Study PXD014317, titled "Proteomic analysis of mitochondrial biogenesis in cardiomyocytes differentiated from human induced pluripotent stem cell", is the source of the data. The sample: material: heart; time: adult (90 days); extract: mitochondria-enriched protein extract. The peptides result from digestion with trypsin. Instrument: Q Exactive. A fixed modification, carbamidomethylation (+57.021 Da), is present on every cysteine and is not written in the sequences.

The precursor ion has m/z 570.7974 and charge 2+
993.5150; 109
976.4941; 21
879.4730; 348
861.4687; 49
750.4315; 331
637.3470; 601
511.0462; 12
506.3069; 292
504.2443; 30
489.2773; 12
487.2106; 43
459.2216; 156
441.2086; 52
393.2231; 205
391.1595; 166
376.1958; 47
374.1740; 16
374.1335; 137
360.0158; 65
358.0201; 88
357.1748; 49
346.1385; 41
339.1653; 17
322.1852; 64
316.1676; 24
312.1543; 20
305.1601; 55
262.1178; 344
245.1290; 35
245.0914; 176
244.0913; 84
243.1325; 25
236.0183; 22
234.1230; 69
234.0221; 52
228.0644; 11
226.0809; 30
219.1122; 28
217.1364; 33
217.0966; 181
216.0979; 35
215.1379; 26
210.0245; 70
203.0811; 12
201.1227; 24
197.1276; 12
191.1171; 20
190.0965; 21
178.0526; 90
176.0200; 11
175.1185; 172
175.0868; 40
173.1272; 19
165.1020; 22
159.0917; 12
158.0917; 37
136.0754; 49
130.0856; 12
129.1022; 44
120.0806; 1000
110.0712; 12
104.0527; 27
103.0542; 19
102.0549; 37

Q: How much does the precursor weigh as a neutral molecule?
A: The value is 1139.580 Da, the product of (m/z − 1.00728) and 2.

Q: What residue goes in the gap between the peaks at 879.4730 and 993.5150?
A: The spacing comes out at 114.0420. That corresponds to asparagine (N), residue mass 114.0429.

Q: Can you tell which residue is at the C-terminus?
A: Residue: arginine (R).

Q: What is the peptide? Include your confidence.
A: {"FNELMIAFR": "99%"}

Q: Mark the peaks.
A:
- y1, 175.12
- y2, 322.19
- y3, 393.22
- y4, 506.31
- y5, 637.35
- y6, 750.43
- y7, 879.47
- y8, 993.52
- b2, 262.12
- b3, 391.16
- b4, 504.24
- y1-17, 158.09
- y2-17, 305.16
- y3-17, 376.20
- y4-17, 489.28
- y7-18, 861.47
- y8-17, 976.49
- b2-17, 245.09
- b3-17, 374.13
- a2, 234.12
- int AF-28, 191.12
- int EL-28, 215.14
- int NE-28, 216.10
- int LM-28, 217.14
- int AF, 219.11
- int NE-18, 226.08
- int EL, 243.13
- int NE, 244.09
- int LM, 245.13
- int MIA, 316.17
- int NEL-18, 339.17
- int NEL, 357.17
- int ELM, 374.17
- imm. E, 102.05
- imm. M, 104.05
- imm. F, 120.08

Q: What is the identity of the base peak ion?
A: The identity of the m/z 120.0806 peak is imm. F: the immonium ion of phenylalanine.

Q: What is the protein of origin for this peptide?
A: NADPH-dependent 3-demethoxyubiquinone 3-hydroxylase, mitochondrial (Coq7, P97478, Mus musculus), residues 97 to 105.